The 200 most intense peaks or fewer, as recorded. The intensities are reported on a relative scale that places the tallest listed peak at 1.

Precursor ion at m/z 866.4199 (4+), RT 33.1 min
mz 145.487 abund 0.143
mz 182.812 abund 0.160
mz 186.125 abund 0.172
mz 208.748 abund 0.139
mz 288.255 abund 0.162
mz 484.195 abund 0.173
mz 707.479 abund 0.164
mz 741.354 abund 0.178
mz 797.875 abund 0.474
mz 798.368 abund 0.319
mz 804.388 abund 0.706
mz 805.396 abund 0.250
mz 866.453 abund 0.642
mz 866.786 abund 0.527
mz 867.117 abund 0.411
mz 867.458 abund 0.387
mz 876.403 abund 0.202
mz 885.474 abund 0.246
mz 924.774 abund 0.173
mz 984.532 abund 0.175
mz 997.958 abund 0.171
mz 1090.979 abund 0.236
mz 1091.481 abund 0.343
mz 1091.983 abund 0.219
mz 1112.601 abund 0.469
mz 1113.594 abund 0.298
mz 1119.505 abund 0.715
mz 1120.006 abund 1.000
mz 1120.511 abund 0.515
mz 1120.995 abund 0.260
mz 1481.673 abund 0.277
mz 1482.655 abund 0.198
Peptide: GKGLSLEAEVGAIGGEEDGVIGTGEFADPEEC[Propionamide]KK
P(correct): 35%
Other possibilities: none of these, probability 65%
Ions assigned: {"804.388": "y(6)", "1481.673": "y(13)", "797.875": "y(14)^2+", "997.958": "y(18)^2+", "1090.979": "y(20)^2+", "1119.505": "y(21)^2+", "186.125": "b(2)", "885.474": "b(9)", "984.532": "b(10)", "1112.601": "b(12)", "805.396": "y(6) isotope", "1091.481": "y(20)^2+ isotope", "1091.983": "y(20)^2+ 2nd isotope", "1120.006": "y(21)^2+ isotope", "1120.511": "y(21)^2+ 2nd isotope"}

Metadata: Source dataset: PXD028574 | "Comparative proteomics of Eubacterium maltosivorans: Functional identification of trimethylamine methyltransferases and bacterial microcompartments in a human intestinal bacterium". The sample under study is from Eubacterium maltosivorans. The sample: material: cells; medium: basal medium with 2.5 g/L peptone and 2.5 g/L yeast extract; time: late exponential phase. Peptides were generated by digestion with trypsin. MS/MS on Orbitrap Exploris 480, fragmentation by HCD.